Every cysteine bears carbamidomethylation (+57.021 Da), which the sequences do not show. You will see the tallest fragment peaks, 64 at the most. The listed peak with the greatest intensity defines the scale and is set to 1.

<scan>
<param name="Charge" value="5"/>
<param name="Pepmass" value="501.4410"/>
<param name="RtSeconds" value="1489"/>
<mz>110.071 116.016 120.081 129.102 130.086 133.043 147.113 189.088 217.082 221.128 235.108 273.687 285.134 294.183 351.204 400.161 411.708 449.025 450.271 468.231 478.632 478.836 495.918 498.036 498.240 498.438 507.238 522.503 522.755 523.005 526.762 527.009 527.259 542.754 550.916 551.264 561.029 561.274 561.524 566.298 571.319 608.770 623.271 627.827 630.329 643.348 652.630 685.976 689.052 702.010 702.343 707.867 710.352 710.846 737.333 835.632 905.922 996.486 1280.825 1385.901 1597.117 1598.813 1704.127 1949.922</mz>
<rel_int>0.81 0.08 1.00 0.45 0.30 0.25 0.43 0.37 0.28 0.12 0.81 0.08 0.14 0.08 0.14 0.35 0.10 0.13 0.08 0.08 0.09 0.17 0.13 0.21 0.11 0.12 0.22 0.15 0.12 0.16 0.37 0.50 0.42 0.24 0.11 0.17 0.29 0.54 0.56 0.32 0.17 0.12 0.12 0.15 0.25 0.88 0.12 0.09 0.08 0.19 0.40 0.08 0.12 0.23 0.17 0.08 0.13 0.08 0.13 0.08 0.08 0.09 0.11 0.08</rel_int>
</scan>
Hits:
* DFHPRVTCACQEHRTGTVGFK (99%)
Modifications: only the fixed ones
Formula: C106H163N35O32S2
Explained intensity: 49%
Bond coverage: 10 of 20
Protein match: Ras-related protein Rab-34 (RAB34, Q9BZG1)
Residues: 31-51
Protein's organism: Homo sapiens
Precursor neutral mass: 2502.169 Da
Ion assignments: {"110.07": "imm H", "120.08": "imm F", "129.10": "y1-H2O", "130.09": "y1-NH3", "133.04": "imm C(cam)", "147.11": "y1", "235.11": "a2", "294.18": "y2", "351.20": "y3", "400.16": "b3", "450.27": "y4", "498.04": "precursor-NH3^5", "498.24": "precursor-NH3^5 M+1", "498.44": "precursor-NH3^5 M+2", "507.24": "b8++", "542.75": "b9++", "550.92": "y14+++", "551.26": "int(QEHR)", "566.30": "y10++", "630.33": "y11++", "702.01": "y18+++", "702.34": "y18+++ M+1", "710.35": "y12++", "737.33": "b19+++"}

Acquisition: The analysed material came from Homo sapiens. The digestion used trypsin. How were the ions fragmented? By HCD.